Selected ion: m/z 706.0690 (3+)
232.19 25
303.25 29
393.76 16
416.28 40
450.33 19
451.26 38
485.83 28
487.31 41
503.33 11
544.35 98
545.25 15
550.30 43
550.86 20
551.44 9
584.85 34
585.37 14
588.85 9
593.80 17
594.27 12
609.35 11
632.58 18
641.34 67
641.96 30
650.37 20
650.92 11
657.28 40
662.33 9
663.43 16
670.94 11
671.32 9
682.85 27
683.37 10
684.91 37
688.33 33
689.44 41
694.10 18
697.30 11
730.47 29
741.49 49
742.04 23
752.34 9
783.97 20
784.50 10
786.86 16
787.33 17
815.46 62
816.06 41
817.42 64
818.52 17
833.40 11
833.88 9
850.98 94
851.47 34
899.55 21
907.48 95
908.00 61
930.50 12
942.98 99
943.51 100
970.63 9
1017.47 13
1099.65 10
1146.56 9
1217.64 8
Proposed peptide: [TMTpro]-VVWPIAESLC[Carbamidomethyl]LGALAGR - confident
Modified residues: a TMTpro tag on the N-terminus and carbamidomethylation on C10
Formula: C90[13C]7H159N23[15N]2O25S
Explained intensity: 52%
Cleavages seen: 13 of 16
Organism: Streptomyces formicae
Measured neutral mass: 2115.185 Da
Order not fixed by the main ion series: V1-V2, P4-I5, G16-R17
Fragment ions:
y2 232.19
y3 303.25
y4 416.28
y5 487.31
b2 503.33
y6 544.35
y6 13C 545.25
b8-18^2+ 584.85
b8^2+ 593.80
y12^2+ 609.35
b9^2+ 650.37
y7 657.28
b3 689.44
b10^2+ 730.47
b11^2+ 786.86
b12^2+ 815.46
y8 817.42
y8 13C 818.52
b13^2+ 850.98
b5 899.55
b14^2+ 907.48
y9 930.50
b15^2+ 943.51
b6 970.63
y10 1017.47
b7 1099.65
y11 1146.56
y12 1217.64

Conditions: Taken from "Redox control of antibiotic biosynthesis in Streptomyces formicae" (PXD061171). Sample species: Streptomyces formicae. Sample conditions: material: whole-cell biomass; medium: SFM agar; time: 5 days growth. Proteins were digested with trypsin. Fragmentation: CID; instrument: Orbitrap Eclipse. Low-resolution MS/MS; allow 0.5 m/z on fragment masses.